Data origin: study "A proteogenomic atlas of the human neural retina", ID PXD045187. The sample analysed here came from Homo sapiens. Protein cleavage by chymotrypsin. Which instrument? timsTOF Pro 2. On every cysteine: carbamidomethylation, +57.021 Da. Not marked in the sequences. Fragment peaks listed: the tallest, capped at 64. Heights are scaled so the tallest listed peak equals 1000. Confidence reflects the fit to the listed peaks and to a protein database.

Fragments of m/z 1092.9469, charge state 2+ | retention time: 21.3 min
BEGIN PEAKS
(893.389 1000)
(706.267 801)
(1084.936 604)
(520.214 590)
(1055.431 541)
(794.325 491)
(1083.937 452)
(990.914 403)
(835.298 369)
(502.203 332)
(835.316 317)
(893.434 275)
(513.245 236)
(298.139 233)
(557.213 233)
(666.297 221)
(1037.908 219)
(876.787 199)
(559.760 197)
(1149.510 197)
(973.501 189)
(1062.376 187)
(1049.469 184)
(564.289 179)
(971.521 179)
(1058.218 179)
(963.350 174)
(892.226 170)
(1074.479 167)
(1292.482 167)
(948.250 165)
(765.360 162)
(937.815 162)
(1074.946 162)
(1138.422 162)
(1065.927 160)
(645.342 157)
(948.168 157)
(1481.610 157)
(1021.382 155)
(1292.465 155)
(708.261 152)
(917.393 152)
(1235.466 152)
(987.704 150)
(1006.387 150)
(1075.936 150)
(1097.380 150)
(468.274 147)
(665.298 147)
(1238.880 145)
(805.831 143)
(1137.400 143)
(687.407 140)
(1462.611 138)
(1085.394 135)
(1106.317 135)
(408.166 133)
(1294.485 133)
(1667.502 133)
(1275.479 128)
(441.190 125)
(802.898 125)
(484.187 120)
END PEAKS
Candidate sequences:
1. EKDYEEVGVDSVEGEGEEEG (0.99)
Mods: none
Elemental formula: C89H133N21O43
Calculated monoisotopic mass: 2183.8866 Da
Bonds covered: 10 of 19
Termini: one end was not made by the enzyme
Annotation: 706.267 is y7+ | 835.298 is y8+ | 1021.382 is y10+ | 1235.466 is y12+ | 1292.482 is y13+ | 665.298 is b5+ | 794.325 is b6+ | 893.389 is b7+ | 1049.469 is b9+ | 990.914 is b18++ | 1055.431 is b19++ | 1462.611 is b13-NH3+ | 917.393 is b17-H2O++ | 1083.937 is precursor-H2O++